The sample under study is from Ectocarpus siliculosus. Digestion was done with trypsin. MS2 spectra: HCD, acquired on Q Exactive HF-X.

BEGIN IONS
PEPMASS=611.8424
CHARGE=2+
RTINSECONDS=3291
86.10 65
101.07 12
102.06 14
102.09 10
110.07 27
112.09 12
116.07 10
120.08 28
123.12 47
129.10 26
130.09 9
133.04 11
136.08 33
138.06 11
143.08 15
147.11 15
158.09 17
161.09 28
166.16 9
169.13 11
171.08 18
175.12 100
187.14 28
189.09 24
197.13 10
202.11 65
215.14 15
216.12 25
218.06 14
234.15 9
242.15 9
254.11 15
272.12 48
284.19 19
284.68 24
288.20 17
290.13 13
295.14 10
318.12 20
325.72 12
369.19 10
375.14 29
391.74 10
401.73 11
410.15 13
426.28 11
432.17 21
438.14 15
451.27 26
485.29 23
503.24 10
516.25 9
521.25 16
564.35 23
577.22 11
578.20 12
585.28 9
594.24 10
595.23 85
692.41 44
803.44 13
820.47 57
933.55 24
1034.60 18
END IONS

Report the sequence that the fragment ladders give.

In neutral form, the 2+ precursor at m/z 611.8424 has a mass of 1221.670 Da.

y ions read from the C-terminal end; the starting point is water plus a proton (19.018):
y1 175.12: +156.10 = R
y2 288.20: +113.08 = L/I
y3 451.27: +163.07 = Y
y4 564.35: +113.08 = L/I
y5 692.41: +128.06 = Q
y6 820.47: +128.06 = Q
y7 933.55: +113.08 = L/I
y8 1034.60: +101.05 = T
From the last y ion up to MH+: 188.08 = a gap that could be G + M, or S + T

The b series goes from the N-terminus, and its starting value is a proton (1.007):
b2 189.09: +188.08 = a gap that could be S + T
b3 290.13: +101.04 = T

Reading, N- to C-terminus: {188.08}TLQQLYLR (unresolved stretches are given as masses). I and L are not distinguished.

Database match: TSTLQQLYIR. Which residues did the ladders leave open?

- TS: calculated 188.080, observed 188.08
Its calculated mass is 1221.672 Da, and the precursor gives 1221.670.

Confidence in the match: 0.99
Peak assignments: 175.12 is y1, 86.10 is immonium L/I, 820.47 is y6, 272.12 is b3-H2O, 692.41 is y5, 136.08 is immonium Y, 187.14 is int TL-CO, 161.09 is a2, 451.27 is y3, 189.09 is b2, 933.55 is y7, 564.35 is y4, 1034.60 is y8, 171.08 is b2-H2O, 158.09 is y1-NH3, 288.20 is y2, 215.14 is int TL, 803.44 is y6-NH3, 290.13 is b3, 112.09 is immonium R-NH3, 101.07 is immonium Q, 197.13 is int TL-H2O, 242.15 is int LQ